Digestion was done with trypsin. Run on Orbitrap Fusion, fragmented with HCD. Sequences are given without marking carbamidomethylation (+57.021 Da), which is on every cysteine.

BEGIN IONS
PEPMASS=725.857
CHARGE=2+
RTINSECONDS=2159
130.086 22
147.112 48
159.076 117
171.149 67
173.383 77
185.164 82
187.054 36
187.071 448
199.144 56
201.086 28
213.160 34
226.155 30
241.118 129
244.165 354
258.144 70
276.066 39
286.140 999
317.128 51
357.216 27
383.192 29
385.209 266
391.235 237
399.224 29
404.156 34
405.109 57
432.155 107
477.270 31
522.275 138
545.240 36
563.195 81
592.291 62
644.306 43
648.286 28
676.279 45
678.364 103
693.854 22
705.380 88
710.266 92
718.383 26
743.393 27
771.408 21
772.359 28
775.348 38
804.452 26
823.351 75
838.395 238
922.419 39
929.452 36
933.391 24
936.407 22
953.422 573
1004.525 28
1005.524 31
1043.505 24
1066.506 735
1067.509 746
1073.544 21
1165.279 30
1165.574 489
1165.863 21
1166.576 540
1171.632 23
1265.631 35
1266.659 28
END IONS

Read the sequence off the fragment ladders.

Precursor at m/z 725.857 and 2+, hence neutral mass 1449.699 Da.

y series, read from the C-terminus, beginning at water plus a proton (19.018):
y1 147.112: +128.094 = K
y2 244.165: +97.053 = P
y3 391.235: +147.070 = F
y4 522.275: +131.040 = M
y? 678.364: +156.089 = possibly R, or G + V (order not shown)
y? 838.395: +160.031 = C(+57.02)
y? 953.422: +115.027 = D
y? 1066.506: +113.084 = L/I
y? 1165.574: +99.068 = V
Last y -> MH+ (whole peptide): 285.13 = possibly E + R, or V + W (order not shown)

b ladder as read from the N-terminus, with a proton (1.007) as the base:
b? 187.071: +186.064 = possibly W, or A + D, or E + G (order not shown)
b? 286.140: +99.069 = V
b? 385.209: +99.069 = V

Together the steps give <gap 186.064>VVLDC<gap 156.089>MFPK, with each open stretch written as its mass. Read L as L or I.

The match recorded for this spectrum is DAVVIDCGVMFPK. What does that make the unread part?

Gap 186.064 -> DA (186.064)
Gap 156.089 -> GV (156.090)
Calculated mass 1449.700 Da; observed 1449.699 Da.

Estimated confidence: near certain, 99%
Fragment ions: 130.09 = y1-NH3, 147.11 = y1, 159.08 = a2, 171.15 = internal VV-CO, 185.16 = internal VI-CO, 187.07 = b2, 199.14 = internal VV, 213.16 = internal VI, 226.16 = y2-H2O, 244.17 = y2, 258.14 = a3, 276.07 = internal DC, 286.14 = b3, 317.13 = internal CGV, 357.22 = a4, 385.21 = b4, 391.24 = y3, 432.16 = internal DCGV, 522.28 = y4, 678.36 = y6, 838.40 = y7, 953.42 = y8, 1066.51 = y9, 1067.51 = y9 M+1, 1165.57 = y10, 1166.58 = y10 M+1